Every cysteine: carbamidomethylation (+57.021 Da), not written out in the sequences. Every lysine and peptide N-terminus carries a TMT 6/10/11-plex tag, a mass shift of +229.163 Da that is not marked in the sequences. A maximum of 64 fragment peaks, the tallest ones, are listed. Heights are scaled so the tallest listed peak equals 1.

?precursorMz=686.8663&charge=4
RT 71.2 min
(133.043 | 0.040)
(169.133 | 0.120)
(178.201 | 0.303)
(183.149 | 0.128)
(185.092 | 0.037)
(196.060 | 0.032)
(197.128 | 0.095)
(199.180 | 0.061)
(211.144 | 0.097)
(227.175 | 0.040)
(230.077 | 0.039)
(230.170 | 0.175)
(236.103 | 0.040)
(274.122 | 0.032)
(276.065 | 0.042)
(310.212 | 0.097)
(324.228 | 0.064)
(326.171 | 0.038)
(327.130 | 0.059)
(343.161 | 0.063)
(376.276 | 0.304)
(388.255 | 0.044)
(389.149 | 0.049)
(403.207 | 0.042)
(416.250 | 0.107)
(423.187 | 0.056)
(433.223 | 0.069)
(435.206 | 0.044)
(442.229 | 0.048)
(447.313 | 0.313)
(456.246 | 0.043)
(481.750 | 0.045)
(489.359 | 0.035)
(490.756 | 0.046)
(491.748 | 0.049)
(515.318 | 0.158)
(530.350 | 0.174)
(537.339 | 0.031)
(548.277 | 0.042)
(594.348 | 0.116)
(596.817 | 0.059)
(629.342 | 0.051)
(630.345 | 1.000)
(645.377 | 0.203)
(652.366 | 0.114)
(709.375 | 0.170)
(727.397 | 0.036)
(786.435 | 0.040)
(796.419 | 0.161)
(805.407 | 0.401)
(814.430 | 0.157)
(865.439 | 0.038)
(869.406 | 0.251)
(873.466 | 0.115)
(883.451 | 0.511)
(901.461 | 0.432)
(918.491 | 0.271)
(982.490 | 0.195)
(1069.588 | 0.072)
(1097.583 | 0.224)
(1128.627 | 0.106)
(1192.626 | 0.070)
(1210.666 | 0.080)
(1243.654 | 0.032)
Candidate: WVDPSSPVLLNDPILCDM[Oxidation]AK (99%)
Mods: oxidation on M18
Error: +1.1 ppm
Share of listed intensity explained: 90%
Cleavages seen: 15 of 19
Species: Mus musculus
Neutral mass: 2743.436 Da
Residues whose order the peaks leave open: P7-V8, L10-D12, P13-I14
Peak identities:
ion	m/z
b3	630.345
b6-H2O	883.451
b6	901.461
y5-CH4SO	805.407
y2	447.313
y1	376.276
y6-CH4SO	918.491
y5	869.406
b8	1097.583
y4-CH4SO	645.377
y6	982.490
intact tag	230.170
y3-CH4SO	530.350
y4	709.375
b5-H2O	796.419
b2	515.318
b5	814.430
int. PI-CO	183.149
int. PV-CO	169.133
y3	594.348
a6	873.466
int. PVLLND	652.366
b1	416.250
y8-CH4SO	1128.627
int. PVL	310.212
int. PI	211.144
int. PV	197.128
b9	1210.666
a8	1069.588
y8	1192.626
int. PIL	324.228
int. LND	343.161
int. LL-CO	199.180
int. NDP	327.130
y8^2	596.817
int. LCD	389.149
y6^2	491.748
a1	388.255
y5^2	435.206
int. LLND	456.246
int. CD	276.065
y5-CH4SO^2	403.207
int. LL	227.175
immonium C(cam)	133.043
a5	786.435
int. ND	230.077
int. DPI	326.171
int. PS	185.092
b4	727.397
int. LC	274.122
y9-CH4SO	1243.654
int. PVLLN	537.339

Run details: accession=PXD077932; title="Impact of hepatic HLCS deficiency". In terms of species, the sample is from Mus musculus. Conditions of this sample: run type: fraction series; material: liver; genotype: Hlcs floxed; time: 24 h fasted; tmt mix: eGFP-injected control and iCre-injected Hlcs liver knockout; fraction: 7. The protease used was trypsin. Instrument: Orbitrap Fusion Lumos (fragmentation by HCD).